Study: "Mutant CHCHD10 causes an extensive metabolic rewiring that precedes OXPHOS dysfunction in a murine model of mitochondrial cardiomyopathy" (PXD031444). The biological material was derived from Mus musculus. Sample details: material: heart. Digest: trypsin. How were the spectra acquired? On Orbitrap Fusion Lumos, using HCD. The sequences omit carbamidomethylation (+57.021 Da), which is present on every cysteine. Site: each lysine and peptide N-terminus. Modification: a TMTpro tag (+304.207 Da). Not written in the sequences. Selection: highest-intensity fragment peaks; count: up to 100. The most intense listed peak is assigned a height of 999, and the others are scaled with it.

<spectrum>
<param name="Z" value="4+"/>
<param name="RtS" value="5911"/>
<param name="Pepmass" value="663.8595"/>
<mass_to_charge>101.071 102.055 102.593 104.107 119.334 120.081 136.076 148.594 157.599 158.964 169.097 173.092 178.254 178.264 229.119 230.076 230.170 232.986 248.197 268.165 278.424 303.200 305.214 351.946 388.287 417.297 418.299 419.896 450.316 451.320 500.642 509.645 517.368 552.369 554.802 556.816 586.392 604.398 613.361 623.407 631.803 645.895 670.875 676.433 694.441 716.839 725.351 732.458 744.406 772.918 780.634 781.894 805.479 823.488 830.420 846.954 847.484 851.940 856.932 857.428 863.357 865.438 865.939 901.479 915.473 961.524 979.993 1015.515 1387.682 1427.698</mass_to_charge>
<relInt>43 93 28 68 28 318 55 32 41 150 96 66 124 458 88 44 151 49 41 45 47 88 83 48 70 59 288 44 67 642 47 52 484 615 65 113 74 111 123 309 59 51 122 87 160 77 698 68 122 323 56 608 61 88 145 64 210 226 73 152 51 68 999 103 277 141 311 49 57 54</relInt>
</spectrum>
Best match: none found
Measured neutral mass: 2651.409 Da